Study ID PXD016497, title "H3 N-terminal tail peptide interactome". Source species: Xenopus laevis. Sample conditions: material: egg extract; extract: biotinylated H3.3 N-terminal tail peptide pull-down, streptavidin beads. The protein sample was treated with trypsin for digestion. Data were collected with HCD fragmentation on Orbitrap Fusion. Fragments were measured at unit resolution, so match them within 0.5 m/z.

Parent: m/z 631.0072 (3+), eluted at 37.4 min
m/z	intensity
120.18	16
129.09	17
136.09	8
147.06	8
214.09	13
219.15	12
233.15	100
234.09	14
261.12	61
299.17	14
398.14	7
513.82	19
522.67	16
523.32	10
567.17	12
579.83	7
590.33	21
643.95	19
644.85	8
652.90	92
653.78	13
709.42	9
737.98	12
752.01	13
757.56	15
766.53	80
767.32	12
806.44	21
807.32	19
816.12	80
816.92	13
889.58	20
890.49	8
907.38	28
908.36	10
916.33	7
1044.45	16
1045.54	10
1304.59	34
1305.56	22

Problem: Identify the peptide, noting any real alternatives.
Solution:
* IFVGGLPYHTTDSSLRK (near certain)

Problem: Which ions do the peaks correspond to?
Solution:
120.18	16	immonium F
129.09	17	y(1)-H2O
136.09	8	immonium Y
147.06	8	y(1)
214.09	13	none
219.15	12	none
233.15	100	a(2)
234.09	14	none
261.12	61	b(2)
299.17	14	none
398.14	7	y(3)-H2O
513.82	19	y(9)-H2O²⁺
522.67	16	y(9)²⁺
523.32	10	none
567.17	12	none
579.83	7	none
590.33	21	y(5)
643.95	19	y(11)-H2O²⁺
644.85	8	none
652.90	92	y(11)²⁺
653.78	13	none
709.42	9	y(12)²⁺
737.98	12	y(13)²⁺
752.01	13	none
757.56	15	y(14)-H2O²⁺
766.53	80	y(14)²⁺
767.32	12	none
806.44	21	y(7)
807.32	19	none
816.12	80	y(15)²⁺
816.92	13	none
889.58	20	y(16)²⁺
890.49	8	none
907.38	28	y(8)
908.36	10	y(8) isotope
916.33	7	none
1044.45	16	y(9)
1045.54	10	y(9) isotope
1304.59	34	y(11)
1305.56	22	y(11) isotope

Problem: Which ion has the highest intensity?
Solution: Peak m/z 233.15 -> a(2): the first 2 residues (IF), charge 1+, minus CO.